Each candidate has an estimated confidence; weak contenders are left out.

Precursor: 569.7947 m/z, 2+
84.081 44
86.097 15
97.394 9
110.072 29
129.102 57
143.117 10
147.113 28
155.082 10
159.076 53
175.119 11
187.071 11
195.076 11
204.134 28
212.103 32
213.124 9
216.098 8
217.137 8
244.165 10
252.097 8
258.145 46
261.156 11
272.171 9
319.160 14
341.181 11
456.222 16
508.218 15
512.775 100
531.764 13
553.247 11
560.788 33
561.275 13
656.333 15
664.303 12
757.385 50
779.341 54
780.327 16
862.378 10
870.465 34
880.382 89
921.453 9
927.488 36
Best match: NPGLTTVHDGK
Assignment confidence: 99%
Chemical formula: C48H79N15O17; Intensity explained: 56%; Bond coverage: 9 of 10; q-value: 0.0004; From protein: NEDD8-activating enzyme E1 catalytic subunit (NEZAVI_LOCUS11858, A0A9P0HIL1); Residues: 379-389; Species: Nezara viridula; Measured neutral mass: 1137.575 Da; Order not shown by the fragments: T6-V7
Fragment matches: 84.081 (Imm-K-17) | 86.097 (Imm-L/I) | 110.072 (Imm-H) | 129.102 (y1-18) | 147.113 (y1) | 155.082 (internal PG) | 195.076 (b2-17) | 204.134 (y2) | 212.103 (b2) | 252.097 (b3-17) | 319.160 (y3) | 456.222 (y4) | 512.775 (y10^2) | 560.788 (p-18^2) | 656.333 (y6) | 757.385 (y7) | 870.465 (y8) | 927.488 (y9)

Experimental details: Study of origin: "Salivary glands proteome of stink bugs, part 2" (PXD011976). This sample is of Nezara viridula origin. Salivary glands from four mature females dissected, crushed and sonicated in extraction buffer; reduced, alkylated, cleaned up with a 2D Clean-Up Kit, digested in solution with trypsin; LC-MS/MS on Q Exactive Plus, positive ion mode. Recorded for this sample: material: salivary glands; sex and stage: mature female; extract: soluble protein extract, trypsin digest. The protease used was trypsin. Source instrument: Q Exactive Plus.